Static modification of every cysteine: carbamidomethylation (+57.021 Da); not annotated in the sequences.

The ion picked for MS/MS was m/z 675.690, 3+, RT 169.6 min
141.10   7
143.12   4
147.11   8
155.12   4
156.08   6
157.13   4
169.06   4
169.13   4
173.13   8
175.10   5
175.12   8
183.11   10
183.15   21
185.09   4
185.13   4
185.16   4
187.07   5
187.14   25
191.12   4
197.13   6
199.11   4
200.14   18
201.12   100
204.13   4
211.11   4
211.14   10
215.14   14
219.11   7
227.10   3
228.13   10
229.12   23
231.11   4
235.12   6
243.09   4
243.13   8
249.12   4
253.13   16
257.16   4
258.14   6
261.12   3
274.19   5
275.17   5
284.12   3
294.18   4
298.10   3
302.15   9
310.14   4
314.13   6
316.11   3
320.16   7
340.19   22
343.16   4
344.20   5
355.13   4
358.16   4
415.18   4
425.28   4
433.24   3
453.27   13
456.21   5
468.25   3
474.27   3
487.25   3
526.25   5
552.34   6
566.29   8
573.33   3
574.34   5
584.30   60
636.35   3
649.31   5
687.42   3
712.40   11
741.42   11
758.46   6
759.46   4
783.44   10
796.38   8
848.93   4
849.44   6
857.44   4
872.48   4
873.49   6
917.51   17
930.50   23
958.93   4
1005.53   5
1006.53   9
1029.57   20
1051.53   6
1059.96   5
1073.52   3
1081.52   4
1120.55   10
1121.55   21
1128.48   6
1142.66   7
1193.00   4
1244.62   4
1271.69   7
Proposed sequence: DLEGEPIEIVFAKPPDQK
Probability correct: 0.99
Modifications: none | Monoisotopic mass: 2024.0466 Da | Share of listed intensity explained: 44% | Bonds covered: 14 of 17 | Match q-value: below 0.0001 | Protein match: Synaptotagmin binding, cytoplasmic RNA interacting protein, like isoform X1 (syncripl, A0AC58HM69) | Protein positions: 396-413 | Measured neutral mass: 2024.048 Da | Residues whose order the peaks leave open: D1-L2, P6-I7, P15-D16
Fragment matches: 147.11 = y1; 275.17 = y2; 487.25 = y4; 584.30 = y5; 712.40 = y6; 783.44 = y7; 930.50 = y8; 1029.57 = y9; 1142.66 = y10; 1271.69 = y11; 636.35 = y11^2; 741.42 = y13^2; 229.12 = b2; 358.16 = b3; 415.18 = b4; 257.16 = y2-H2O; 258.14 = y2-NH3; 235.12 = y4-H2O^2; 566.29 = y5-H2O; 211.11 = b2-H2O; 201.12 = a2; 284.12 = internal GEP; 298.10 = internal EGE-H2O; 310.14 = internal PPD; 316.11 = internal EGE; 340.19 = internal EPI; 453.27 = internal PIEI

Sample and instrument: The origin of the sample is Danio rerio. The sample: material: whole brain homogenate. The proteins had been digested by trypsin. Spectra from Q Exactive.